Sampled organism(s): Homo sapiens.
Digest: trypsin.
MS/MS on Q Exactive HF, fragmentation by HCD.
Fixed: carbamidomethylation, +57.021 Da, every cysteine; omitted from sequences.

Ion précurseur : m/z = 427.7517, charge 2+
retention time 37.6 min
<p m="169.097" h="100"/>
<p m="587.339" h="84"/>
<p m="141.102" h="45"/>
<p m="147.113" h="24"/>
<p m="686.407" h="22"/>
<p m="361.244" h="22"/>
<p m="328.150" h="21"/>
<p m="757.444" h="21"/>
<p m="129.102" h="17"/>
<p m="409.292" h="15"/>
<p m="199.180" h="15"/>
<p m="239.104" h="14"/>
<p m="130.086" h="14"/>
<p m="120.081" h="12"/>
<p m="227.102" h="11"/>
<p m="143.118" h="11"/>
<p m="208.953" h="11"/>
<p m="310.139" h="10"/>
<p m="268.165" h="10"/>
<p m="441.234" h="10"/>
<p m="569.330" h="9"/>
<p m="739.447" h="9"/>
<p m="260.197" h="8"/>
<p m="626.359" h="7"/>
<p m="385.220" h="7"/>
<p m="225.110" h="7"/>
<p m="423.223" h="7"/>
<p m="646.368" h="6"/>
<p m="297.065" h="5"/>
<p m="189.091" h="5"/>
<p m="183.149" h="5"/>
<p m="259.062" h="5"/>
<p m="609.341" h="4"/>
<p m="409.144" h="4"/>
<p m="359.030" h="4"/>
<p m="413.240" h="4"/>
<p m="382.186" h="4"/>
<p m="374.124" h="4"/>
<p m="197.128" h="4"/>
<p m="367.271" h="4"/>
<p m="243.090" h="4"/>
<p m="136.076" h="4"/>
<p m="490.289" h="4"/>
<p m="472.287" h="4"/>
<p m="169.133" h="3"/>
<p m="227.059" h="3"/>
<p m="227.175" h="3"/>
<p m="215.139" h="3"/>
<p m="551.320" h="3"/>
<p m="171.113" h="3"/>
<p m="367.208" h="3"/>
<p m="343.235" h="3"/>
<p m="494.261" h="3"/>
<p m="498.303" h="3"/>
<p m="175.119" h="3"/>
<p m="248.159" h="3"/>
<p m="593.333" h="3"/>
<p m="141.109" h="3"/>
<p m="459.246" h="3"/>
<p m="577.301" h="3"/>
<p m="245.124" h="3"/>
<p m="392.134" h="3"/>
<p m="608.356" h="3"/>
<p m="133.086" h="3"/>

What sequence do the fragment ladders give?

Given a precursor m/z of 427.7517 and a charge of 2+, the neutral mass equals 853.489 Da.

y series, C-terminal residue first, counted from water plus a proton (19.018):
y1 147.113: +128.095 = K
y2 260.197: +113.084 = L/I
y3 361.244: +101.047 = T
y4 490.289: +129.045 = E
y5 587.339: +97.050 = P
y6 686.407: +99.068 = V
y7 757.444: +71.037 = A
The gap from the last y ion to the whole peptide (MH+) is 97.05, which corresponds to P

With a proton (1.007) as the starting point, the b ladder from the N-terminus reads:
b2 169.097: +168.090 = possibly A + P (order not shown)
b3 268.165: +99.068 = V
b5 494.261: +226.096 = possibly E + P (order not shown)
Whole peptide (MH+, less water) minus the last b ion: 342.22 = an open gap

The peptide PAVPETLK is the match, with a theoretical mass of 853.491 Da. Telling L from I takes more than these masses.

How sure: high
Ions assigned:
- b2, 169.10
- y5, 587.34
- a2, 141.10
- y1, 147.11
- y6, 686.41
- y3, 361.24
- int PET, 328.15
- y7, 757.44
- y1-H2O, 129.10
- y1-NH3, 130.09
- int PE, 227.10
- int AV-CO, 143.12
- int PET-H2O, 310.14
- b3, 268.17
- int PETL, 441.23
- y5-H2O, 569.33
- y2, 260.20
- int VP, 197.13
- y4, 490.29
- int VP-CO, 169.13
- int TL, 215.14
- int AV, 171.11
- y3-H2O, 343.24
- b5, 494.26
- b6-H2O, 577.30